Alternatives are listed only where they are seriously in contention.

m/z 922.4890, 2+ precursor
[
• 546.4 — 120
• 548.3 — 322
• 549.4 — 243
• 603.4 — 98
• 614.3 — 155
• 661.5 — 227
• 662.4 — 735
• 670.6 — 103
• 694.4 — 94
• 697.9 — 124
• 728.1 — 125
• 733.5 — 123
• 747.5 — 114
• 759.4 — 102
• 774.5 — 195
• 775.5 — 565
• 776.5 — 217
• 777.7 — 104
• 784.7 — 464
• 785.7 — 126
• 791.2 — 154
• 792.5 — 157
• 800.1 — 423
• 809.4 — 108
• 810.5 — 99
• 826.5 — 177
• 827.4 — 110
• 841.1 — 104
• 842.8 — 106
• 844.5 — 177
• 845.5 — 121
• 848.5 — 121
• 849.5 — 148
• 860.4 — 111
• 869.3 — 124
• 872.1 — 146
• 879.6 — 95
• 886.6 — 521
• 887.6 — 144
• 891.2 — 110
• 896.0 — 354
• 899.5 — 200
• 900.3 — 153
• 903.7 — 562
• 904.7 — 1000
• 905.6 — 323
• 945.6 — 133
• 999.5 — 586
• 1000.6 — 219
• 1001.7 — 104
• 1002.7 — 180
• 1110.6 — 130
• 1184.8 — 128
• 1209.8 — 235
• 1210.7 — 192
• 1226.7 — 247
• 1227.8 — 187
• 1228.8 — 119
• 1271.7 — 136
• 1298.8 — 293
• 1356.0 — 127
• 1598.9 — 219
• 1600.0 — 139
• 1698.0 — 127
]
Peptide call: FEIVEGNRGPQASNVVK
Probability correct: 0.99
Mods: none
Protein match: Cold shock protein CspD (cspD, P51777)
Organism: Bacillus subtilis
Neutral mass: 1842.963 Da
Peak identities: y5 (546.4); y14^2 (728.1); y15^2 (784.7); b15^2 (800.1); y8 (842.8); y9 (899.5); b8 (945.6); b9 (1002.7); b11-H2O or y12-NH3 (1209.8); y12 (1226.7); b12 (1298.8); y13 (1356.0); b15 (1598.9); b15 13C (1600.0); b16 (1698.0)

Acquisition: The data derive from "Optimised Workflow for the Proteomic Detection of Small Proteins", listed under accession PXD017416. The sample derives from Bacillus subtilis subsp. subtilis str. 168. Experimental condition: strain: 168 trp+; material: cells (intracellular proteins); extract: Lys-C digest; method: LTQ Orbitrap Elite, CID. Peptide fragmentation: CID. Expect fragment mass errors of up to 0.5 m/z.